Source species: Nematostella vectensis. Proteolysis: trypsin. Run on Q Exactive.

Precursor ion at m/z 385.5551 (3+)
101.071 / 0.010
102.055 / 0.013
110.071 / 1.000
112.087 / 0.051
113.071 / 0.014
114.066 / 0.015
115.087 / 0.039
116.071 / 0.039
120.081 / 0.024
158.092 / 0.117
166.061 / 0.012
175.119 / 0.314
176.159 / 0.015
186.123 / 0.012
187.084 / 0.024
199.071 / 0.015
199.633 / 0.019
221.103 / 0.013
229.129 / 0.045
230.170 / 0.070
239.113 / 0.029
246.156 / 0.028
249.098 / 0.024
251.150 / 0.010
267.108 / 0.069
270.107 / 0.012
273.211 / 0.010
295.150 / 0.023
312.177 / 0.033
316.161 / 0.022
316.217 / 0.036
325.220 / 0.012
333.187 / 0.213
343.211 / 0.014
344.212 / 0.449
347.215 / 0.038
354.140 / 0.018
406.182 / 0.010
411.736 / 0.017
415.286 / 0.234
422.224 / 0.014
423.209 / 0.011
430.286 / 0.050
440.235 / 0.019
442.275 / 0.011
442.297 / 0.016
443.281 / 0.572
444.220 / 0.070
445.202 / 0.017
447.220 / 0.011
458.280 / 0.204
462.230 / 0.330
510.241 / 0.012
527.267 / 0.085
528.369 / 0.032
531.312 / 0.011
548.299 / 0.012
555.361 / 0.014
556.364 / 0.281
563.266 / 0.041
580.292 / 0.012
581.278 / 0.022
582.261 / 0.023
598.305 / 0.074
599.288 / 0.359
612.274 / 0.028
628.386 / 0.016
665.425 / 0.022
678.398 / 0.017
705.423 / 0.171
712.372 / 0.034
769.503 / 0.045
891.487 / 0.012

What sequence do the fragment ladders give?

The precursor, m/z 385.5551 with charge state 3+, has neutral mass 1153.643 Da.

y series (read from the C-terminus; start 19.018, water plus a proton):
y1 175.119: +156.101 = R
y2 246.156: +71.037 = A
y3 333.187: +87.031 = S
y4 462.230: +129.043 = E
y5 599.288: +137.058 = H
y6 712.372: +113.084 = L/I
Going from the last y ion to the whole peptide (MH+): 442.28 = maybe G + R, or N + V, after taking off the terminal +229.16; order not shown

Stepping through the b ions from the N-terminus, beginning from a proton (1.007):
b1 344.212: +343.205 = N with the terminal +229.16
b2 443.281: +99.069 = V
b3 556.364: +113.083 = L/I

Answer: the peptide is [+229.1629]-NVLHESAR, with calculated mass 1153.641 Da. The ladders do not distinguish L from I.

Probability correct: 99%
Ions assigned: 175.119 y1 | 246.156 y2 | 333.187 y3 | 462.230 y4 | 599.288 y5 | 712.372 y6 | 344.212 b1 | 443.281 b2 | 556.364 b3 | 347.215 b4^2+ | 411.736 b5^2+ | 158.092 y1-NH3 | 229.129 y2-NH3 | 316.161 y3-NH3 | 444.220 y4-H2O | 445.202 y4-NH3 | 581.278 y5-H2O | 582.261 y5-NH3 | 891.487 b6-H2O | 316.217 a1 | 415.286 a2 | 528.369 a3 | 239.113 int HE-CO | 249.098 int HE-H2O | 251.150 int LH | 267.108 int HE | 354.140 int HES | 102.055 E immonium | 110.071 H immonium | 112.087 R-NH3 immonium | 230.170 whole tag